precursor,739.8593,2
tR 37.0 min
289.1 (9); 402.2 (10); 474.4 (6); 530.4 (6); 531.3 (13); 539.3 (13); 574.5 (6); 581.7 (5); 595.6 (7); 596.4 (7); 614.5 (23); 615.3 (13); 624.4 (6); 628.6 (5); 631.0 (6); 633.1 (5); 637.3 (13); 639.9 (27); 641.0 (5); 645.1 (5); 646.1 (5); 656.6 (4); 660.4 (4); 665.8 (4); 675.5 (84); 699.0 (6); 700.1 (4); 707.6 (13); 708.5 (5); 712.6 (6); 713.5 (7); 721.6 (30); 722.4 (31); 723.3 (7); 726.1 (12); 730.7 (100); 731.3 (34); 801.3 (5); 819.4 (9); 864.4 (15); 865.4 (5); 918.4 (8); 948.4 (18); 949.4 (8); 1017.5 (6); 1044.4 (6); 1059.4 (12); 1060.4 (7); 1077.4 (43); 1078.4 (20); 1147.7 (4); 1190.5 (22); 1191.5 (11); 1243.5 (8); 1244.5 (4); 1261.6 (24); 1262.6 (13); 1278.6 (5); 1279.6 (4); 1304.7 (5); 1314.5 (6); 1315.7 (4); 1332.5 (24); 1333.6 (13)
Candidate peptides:
  EAREEGFEEIAAK: 99%
Mods: none
Backbone bonds with an ion: 9 of 12
Observed mass: 1477.704 Da
Order not shown by the fragments: R3-E5, G6-F7
Peak labels: 730.7: precursor-H2O++ | 675.5: y12++ | 1077.4: b9 | 639.9: y11++ | 1332.5: b12 | 1261.6: b11 | 1190.5: b10 | 1078.4: b9 M+1 | 948.4: b8 | 864.4: y8 | 539.3: b9++ | 1333.6: b12 M+1 | 531.3: y5 | 1262.6: b11 M+1 | 1059.4: b9-H2O | 1191.5: b10 M+1 | 402.2: y4 | 289.1: y3 | 819.4: b7 | 949.4: b8 M+1 | 1243.5: b11-H2O | 1314.5: b12-H2O | 801.3: b7-H2O | 865.4: y8 M+1 | 1304.7: a12 | 1278.6: y11 | 660.4: y6 | 1279.6: y11 M+1

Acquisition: Digestion was done with trypsin. Instrument: LTQ Orbitrap Velos; fragmentation: CID. Expect fragment mass errors of up to 0.5 m/z.